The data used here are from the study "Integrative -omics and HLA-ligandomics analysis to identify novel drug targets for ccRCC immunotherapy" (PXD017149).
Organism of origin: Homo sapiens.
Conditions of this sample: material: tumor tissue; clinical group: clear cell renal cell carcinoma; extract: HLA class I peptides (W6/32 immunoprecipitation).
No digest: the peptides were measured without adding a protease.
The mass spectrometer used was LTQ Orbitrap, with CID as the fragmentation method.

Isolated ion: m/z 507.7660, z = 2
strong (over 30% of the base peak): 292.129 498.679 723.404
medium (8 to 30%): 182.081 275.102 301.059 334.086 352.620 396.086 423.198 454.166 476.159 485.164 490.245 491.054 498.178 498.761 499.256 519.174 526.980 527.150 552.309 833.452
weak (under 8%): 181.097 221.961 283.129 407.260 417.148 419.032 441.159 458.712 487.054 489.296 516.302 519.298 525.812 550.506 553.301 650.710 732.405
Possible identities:
  YQGLKAATY - almost certain
Mods: none; Formula: C47H71N11O14; Theoretical neutral mass: 1013.5182 Da; Precursor mass error: -0.7 ppm; Share of listed intensity explained: 41%; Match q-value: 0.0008; Protein match: Ectonucleotide pyrophosphatase/phosphodiesterase family member 3 (ENPP3, O14638); Protein positions: 261-269; Taxon: Homo sapiens; Measured neutral mass: 1013.517 Da; Order not fixed by the main ion series: Y1-Q2, G3-L4, K5-A7
What each peak is: {"y1": 182.08, "b2-NH3": 275.10, "y2": 283.13, "b2": 292.13, "p-H2O^2+": 498.76, "p-NH3^2+": 499.26, "y5": 553.30, "y7": 723.40, "b7": 732.41, "b8": 833.45}